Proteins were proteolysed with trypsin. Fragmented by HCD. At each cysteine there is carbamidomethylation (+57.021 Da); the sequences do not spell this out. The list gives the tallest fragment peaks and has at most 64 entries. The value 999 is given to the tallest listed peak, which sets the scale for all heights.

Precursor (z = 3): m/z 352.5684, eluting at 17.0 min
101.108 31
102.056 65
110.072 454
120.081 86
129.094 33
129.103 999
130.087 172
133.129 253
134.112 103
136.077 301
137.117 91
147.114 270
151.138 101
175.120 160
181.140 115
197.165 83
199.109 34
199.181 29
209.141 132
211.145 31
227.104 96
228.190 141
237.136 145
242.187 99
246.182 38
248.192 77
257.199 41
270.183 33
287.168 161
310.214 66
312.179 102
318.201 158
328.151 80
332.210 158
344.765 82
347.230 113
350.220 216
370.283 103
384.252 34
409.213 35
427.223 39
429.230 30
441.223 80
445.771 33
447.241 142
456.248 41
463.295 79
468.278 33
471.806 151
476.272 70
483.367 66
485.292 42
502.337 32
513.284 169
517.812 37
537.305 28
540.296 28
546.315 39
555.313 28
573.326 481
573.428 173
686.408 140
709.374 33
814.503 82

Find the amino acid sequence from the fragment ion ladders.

The neutral mass is 1054.683 Da for the 3+ precursor at m/z 352.5684.

The y series goes from the C-terminus, and its starting value is water plus a proton (19.018):
y1 147.114: +128.096 = K
y2 246.182: +99.068 = V
y3 347.230: +101.048 = T
y4 476.272: +129.042 = E
y5 573.326: +97.054 = P
y6 686.408: +113.082 = L/I
y7 814.503: +128.095 = K
MH+ exceeds the last y ion by 241.19, corresponding to a gap consistent with K + L/I

The b series goes from the N-terminus, and its starting value is a proton (1.007):
b2 242.187: +241.180 = a gap consistent with K + L/I
b3 370.283: +128.096 = K
b4 483.367: +113.084 = L/I

These steps get as far as [241.180]KLPETVK, leaving the gaps open. L is written for L/I.

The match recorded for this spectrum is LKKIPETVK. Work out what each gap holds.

The gap of 241.180 is LK, calculated 241.179.
The whole peptide comes to 1054.675 Da, against 1054.683 measured.

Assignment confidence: 99%
Assignments:
mz,ion
101.11,imm K
102.06,imm E
129.10,y1-H2O+
130.09,y1-NH3+
147.11,y1+
242.19,b2+
246.18,y2+
287.17,y5++
328.15,int(PET)
347.23,y3+
370.28,b3+
427.22,int(PETV)
463.30,y8-NH3++
471.81,y8++
476.27,y4+
483.37,b4+
555.31,y5-H2O+
573.33,y5+
686.41,y6+
814.50,y7+